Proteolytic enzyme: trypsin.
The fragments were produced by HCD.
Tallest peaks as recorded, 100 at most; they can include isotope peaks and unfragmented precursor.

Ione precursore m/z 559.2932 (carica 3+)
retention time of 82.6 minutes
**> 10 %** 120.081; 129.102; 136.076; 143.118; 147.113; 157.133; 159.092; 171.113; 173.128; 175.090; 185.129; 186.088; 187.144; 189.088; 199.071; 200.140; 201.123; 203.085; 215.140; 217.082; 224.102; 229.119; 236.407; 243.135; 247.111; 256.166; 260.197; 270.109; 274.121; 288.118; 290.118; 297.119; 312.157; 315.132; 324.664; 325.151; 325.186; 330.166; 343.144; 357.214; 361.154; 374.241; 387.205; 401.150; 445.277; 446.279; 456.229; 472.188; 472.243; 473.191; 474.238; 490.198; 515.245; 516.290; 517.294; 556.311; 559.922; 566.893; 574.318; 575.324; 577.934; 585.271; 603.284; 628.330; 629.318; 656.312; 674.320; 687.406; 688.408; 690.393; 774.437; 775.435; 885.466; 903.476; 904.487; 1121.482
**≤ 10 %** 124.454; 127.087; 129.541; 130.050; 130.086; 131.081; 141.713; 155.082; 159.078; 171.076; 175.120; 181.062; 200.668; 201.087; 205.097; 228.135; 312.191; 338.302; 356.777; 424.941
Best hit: ESAMALAVESLEANLK
Confidence in the match: firm, 99%
Modifications: none; Molecular formula: C71H122N18O26S; Calculated monoisotopic mass: 1674.8498 Da; Order not shown by the fragments: E1-S2, M4-A5
Peaks accounted for: 147.113 [y1], 260.197 [y2], 374.241 [y3], 445.277 [y4], 574.318 [y5], 687.406 [y6], 774.437 [y7], 903.476 [y8], 217.082 [b2], 288.118 [b3], 490.198 [b5], 603.284 [b6], 674.320 [b7], 129.102 [y1-H2O], 130.086 [y1-NH3], 357.214 [y3-NH3], 556.311 [y5-H2O], 885.466 [y8-H2O], 199.071 [b2-H2O], 270.109 [b3-H2O], 401.150 [b4-H2O], 472.188 [b5-H2O], 585.271 [b6-H2O], 656.312 [b7-H2O], 189.088 [a2], 131.081 [SA-CO internal], 143.118 [AV-CO internal], 157.133 [AL-CO internal], 159.078 [SA internal], 171.113 [AV internal], 173.128 [SL-CO internal], 175.090 [AM-CO internal], 185.129 [AL internal], 186.088 [AN internal], 200.140 [NL-CO internal], 201.087 [EA internal], 201.123 [SL internal], 203.085 [AM internal], 215.140 [LE-CO internal], 228.135 [NL internal], 229.119 [VE internal], 243.135 [LE internal], 256.166 [ALA internal], 274.121 [AMA internal], 290.118 [SAM internal], 297.119 [EAN-H2O internal], 312.157 [ESL-H2O internal], 315.132 [EAN internal], 330.166 [ESL internal], 361.154 [SAMA internal], 387.205 [AMAL internal], 446.279 [y4 isotope], 473.191 [b5-H2O isotope], 575.324 [y5 isotope], 688.408 [y6 isotope], 775.435 [y7 isotope], 904.487 [y8 isotope]